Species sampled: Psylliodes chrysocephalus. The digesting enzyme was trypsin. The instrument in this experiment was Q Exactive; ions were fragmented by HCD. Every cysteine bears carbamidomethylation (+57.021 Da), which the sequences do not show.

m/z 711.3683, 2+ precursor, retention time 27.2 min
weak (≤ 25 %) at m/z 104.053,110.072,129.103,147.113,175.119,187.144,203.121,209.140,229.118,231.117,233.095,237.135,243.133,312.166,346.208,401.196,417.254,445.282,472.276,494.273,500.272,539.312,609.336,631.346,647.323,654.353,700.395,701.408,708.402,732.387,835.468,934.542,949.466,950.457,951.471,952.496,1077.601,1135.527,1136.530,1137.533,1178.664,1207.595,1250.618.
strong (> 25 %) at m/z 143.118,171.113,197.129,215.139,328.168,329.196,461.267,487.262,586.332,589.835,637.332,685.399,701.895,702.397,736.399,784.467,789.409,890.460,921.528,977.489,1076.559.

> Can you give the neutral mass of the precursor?
Take the m/z, subtract 1.00728, multiply what remains by 2, and you get 1420.722 Da.

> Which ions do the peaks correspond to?
147.113 y1 +K, 346.208 y4 +GAA, 631.346 y7 +GEV, 732.387 y8 +T, 789.409 y9 +G, 890.460 y10 +T, 977.489 y11 +S, 1076.559 y12 +V, 1207.595 y13 +M, 215.139 b2 +IT, 129.103 y1-H2O, 197.129 b2-H2O, 328.168 b3-H2O, 187.144 a2, 104.053 imm(M)

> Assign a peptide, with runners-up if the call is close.
1. ITMVSTGTGEVGAAK, firm, 99%

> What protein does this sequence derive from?
Band 7 domain-containing protein (PSYICH_LOCUS507, A0A9P0CGR8), residues 381 to 395.

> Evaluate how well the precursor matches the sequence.
The error is -0.8 ppm relative to the theoretical m/z of 711.3689.

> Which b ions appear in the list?
b2.